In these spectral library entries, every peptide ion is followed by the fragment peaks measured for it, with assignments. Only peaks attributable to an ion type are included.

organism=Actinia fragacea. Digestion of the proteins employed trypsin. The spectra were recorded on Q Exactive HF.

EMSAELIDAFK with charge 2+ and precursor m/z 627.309
102.055 / 22 (a1+)
104.053 / 8 (imm M)
120.081 / 100 (imm F)
129.102 / 19 (y1-H2O+)
130.086 / 15 (y1-NH3+)
131.081 / 27 (internal SA-CO)
147.112 / 48 (y1+)
159.076 / 29 (internal SA)
201.087 / 15 (internal AE)
215.138 / 11 (internal EL-CO)
233.095 / 78 (a2+)
243.079 / 19 (b2-H2O+)
243.133 / 8 (internal EL)
261.090 / 16 (b2+)
288.118 / 34 (internal SAE)
294.180 / 28 (y2+)
300.155 / 15 (internal IDA)
330.110 / 33 (b3-H2O+)
348.121 / 9 (b3+)
365.218 / 33 (y3+)
401.148 / 21 (b4-H2O+)
401.202 / 18 (internal SAEL)
480.244 / 45 (y4+)
530.190 / 14 (b5-H2O+)
593.327 / 49 (y5+)
706.411 / 84 (y6+)
817.439 / 20 (y7-H2O+)
835.455 / 66 (y7+)
906.486 / 32 (y8+)
993.521 / 65 (y9+)
P(correct): 99%

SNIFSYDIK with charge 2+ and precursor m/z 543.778
120.081 / 50 (imm F)
129.102 / 39 (y1-H2O+)
130.086 / 15 (y1-NH3+)
136.076 / 44 (imm Y)
147.113 / 35 (y1+)
174.087 / 9 (a2+)
185.055 / 16 (b2-NH3+)
202.082 / 100 (b2+)
242.186 / 5 (y2-H2O+)
260.196 / 32 (y2+)
287.172 / 4 (a3+)
315.166 / 10 (b3+)
366.129 / 18 (internal SYD)
375.223 / 6 (y3+)
513.197 / 20 (internal FSYD)
538.286 / 6 (y4+)
625.318 / 35 (y5+)
772.386 / 43 (y6+)
885.470 / 19 (y7+)
P(correct): 99%

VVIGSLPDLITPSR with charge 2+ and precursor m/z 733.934
171.149 / 31 (a2+)
175.119 / 16 (y1+)
199.144 / 34 (b2+)
240.134 / 7 (internal IGS-H2O)
258.144 / 10 (internal IGS)
270.181 / 4 (internal VIG)
280.165 / 6 (internal SLP-H2O)
298.174 / 5 (internal SLP)
312.228 / 3 (b3+)
357.213 / 6 (internal VIGS)
359.203 / 7 (y3+)
369.249 / 3 (b4+)
371.230 / 3 (internal IGSL)
438.270 / 9 (b5-H2O+)
449.751 / 5 (y8++)
456.280 / 8 (b5+)
460.251 / 13 (y4+)
573.332 / 5 (y5+)
686.419 / 17 (y6+)
801.442 / 5 (y7+)
898.495 / 100 (y8+)
1011.577 / 8 (y9+)
1098.610 / 10 (y10+)
1155.632 / 41 (y11+)
1268.717 / 26 (y12+)
P(correct): 99%

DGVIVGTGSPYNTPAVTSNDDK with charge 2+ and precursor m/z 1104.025
244.128 / 19 (a3+)
262.139 / 7 (y2+)
270.180 / 7 (internal GVI)
272.123 / 100 (b3+)
369.249 / 5 (internal GVIV)
375.165 / 6 (internal PYN)
385.207 / 52 (b4+)
456.281 / 7 (a5+)
476.209 / 10 (internal PYNT)
484.274 / 14 (b5+)
578.240 / 20 (y5+)
679.286 / 56 (y6+)
681.356 / 7 (b8-H2O+)
711.324 / 8 (y13++)
760.330 / 6 (y7-H2O+)
768.379 / 8 (b9-H2O+)
778.344 / 12 (y7+)
786.395 / 7 (b9+)
911.926 / 8 (y18++)
929.419 / 6 (y9-NH3+)
946.445 / 92 (y9+)
1047.485 / 22 (y10+)
1144.502 / 6 (y11-NH3+)
1161.526 / 19 (y11+)
1324.586 / 10 (y12+)
1403.635 / 8 (y13-H2O+)
1421.649 / 90 (y13+)
1508.671 / 19 (y14+)
1565.694 / 22 (y15+)
1666.735 / 12 (y16+)
1705.757 / 16 (y17-H2O+)
1723.769 / 30 (y17+)
1822.827 / 12 (y18+)
P(correct): 99%

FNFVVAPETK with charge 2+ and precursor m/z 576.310
102.055 / 8 (imm E)
120.081 / 100 (imm F)
129.102 / 36 (y1-H2O+)
130.086 / 15 (y1-NH3+)
147.113 / 27 (y1+)
234.124 / 12 (a2+)
245.091 / 13 (b2-NH3+)
248.160 / 14 (y2+)
262.118 / 48 (b2+)
268.165 / 4 (internal VAP)
328.149 / 6 (internal PET)
361.186 / 5 (internal NFV)
409.186 / 14 (b3+)
456.245 / 6 (y4-H2O+)
474.254 / 56 (y4+)
545.292 / 21 (y5+)
644.359 / 26 (y6+)
743.427 / 20 (y7+)
890.494 / 14 (y8+)
P(correct): 99%